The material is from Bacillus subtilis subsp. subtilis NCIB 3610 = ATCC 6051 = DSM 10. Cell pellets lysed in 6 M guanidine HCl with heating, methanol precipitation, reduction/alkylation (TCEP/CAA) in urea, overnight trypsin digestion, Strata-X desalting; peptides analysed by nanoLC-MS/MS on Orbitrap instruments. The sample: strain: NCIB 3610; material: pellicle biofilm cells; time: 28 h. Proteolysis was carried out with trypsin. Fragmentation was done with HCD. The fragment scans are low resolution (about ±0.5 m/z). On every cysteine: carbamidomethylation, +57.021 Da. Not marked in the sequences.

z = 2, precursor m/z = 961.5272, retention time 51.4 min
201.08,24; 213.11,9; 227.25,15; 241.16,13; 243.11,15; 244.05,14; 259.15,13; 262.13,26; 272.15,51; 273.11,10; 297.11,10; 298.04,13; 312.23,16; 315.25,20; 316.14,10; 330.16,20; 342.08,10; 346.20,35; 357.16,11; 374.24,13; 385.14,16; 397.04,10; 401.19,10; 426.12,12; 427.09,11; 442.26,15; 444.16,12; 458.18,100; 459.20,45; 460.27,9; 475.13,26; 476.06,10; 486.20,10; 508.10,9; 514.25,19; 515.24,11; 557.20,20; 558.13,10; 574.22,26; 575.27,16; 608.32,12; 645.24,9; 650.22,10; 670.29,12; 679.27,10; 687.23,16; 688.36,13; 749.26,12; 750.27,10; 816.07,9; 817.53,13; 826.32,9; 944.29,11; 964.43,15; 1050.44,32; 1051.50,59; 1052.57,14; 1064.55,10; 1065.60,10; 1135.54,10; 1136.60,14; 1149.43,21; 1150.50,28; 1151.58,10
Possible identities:
1) TAVIEMAAASGLHLVPVDK [confident]
Mods: none; Molecular formula: C85H144N22O26S; Theoretical neutral mass: 1921.0343 Da; Precursor error: +2.9 ppm; Bonds covered: 10 of 18; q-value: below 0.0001; Organism: Bacillus subtilis
Assigned peaks:
262.13 y2
272.15 b3
357.16 a4
385.14 b4
458.18 y4
486.20 a5
514.25 b5
557.20 y5
558.13 y5 isotope
645.24 b6
670.29 y6
1064.55 y10
1135.54 y11